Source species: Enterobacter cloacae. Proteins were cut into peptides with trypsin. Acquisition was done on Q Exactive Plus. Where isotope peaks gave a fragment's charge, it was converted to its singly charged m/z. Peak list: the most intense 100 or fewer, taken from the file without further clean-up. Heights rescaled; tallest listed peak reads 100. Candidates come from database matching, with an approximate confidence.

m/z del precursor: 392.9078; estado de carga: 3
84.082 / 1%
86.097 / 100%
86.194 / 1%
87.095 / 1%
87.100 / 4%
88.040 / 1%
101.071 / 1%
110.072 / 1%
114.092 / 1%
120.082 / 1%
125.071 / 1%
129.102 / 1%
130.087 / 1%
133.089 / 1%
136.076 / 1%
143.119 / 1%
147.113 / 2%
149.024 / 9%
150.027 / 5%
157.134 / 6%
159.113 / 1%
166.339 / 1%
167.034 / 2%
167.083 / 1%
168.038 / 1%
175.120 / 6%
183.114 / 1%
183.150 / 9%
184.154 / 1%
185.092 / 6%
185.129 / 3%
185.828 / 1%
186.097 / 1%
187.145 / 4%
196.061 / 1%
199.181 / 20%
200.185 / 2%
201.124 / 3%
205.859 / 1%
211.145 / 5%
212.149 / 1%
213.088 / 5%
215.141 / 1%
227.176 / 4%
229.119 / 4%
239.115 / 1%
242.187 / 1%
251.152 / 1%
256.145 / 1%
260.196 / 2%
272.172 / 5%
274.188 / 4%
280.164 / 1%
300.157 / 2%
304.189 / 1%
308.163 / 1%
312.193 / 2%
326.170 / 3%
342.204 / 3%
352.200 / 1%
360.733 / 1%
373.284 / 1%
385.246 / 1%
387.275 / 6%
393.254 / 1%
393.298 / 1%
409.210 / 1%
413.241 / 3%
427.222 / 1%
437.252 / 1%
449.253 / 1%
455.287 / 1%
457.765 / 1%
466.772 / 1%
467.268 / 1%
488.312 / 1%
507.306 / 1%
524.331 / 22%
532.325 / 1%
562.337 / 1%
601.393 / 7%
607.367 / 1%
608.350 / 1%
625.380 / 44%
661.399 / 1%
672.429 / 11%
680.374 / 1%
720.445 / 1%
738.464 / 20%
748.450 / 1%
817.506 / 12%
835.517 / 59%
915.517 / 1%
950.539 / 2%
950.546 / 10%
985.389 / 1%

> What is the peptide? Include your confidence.
- IIDPLTHLVR | almost certain, 99%

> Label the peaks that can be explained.
ion	m/z
imm(L/I)	86.097
y7	835.517
y5	625.380
y4	524.331
a2	199.181
y6	738.464
y7-H2O	817.506
int. PL-CO	183.150
y1	175.120
y3	387.275
int. DP-CO	185.092
int. DP	213.088
int. PL	211.145
int. LT-CO	187.145
imm(L/I) isotope	87.100
int. ID	229.119
b2	227.176
y2	274.188
int. ID-CO	201.124
int. IDP	326.170
b3	342.204
a2 isotope	200.185
y8	950.539
int. PLT	312.193
int. PL-CO isotope	184.154
imm(H)	110.072
int. DPLT	427.222
y5-H2O++	304.189
int. LTH	352.200
y6-H2O++	360.733
y8-H2O++	466.772
int. LT	215.141
y5-H2O	607.367
int. HL	251.152
int. TH	239.115
y5-NH3	608.350
int. PLTH	449.253
int. PL isotope	212.149
int. DP-CO isotope	186.097
int. PLTHL	562.337
y4-NH3	507.306
imm(D)	88.040

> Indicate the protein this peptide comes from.
Chemotaxis protein CheA (WP5S18C02_29340, A0A6S5JWH0), residues 398 to 407 (not unique: other genes encoding it, 9).

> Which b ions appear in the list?
b2 and b3.

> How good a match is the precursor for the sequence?
Calc. m/z 392.9082, error -0.9 ppm.

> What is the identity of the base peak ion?
At m/z 86.097: imm(L/I), corresponding to the immonium ion of leucine or isoleucine.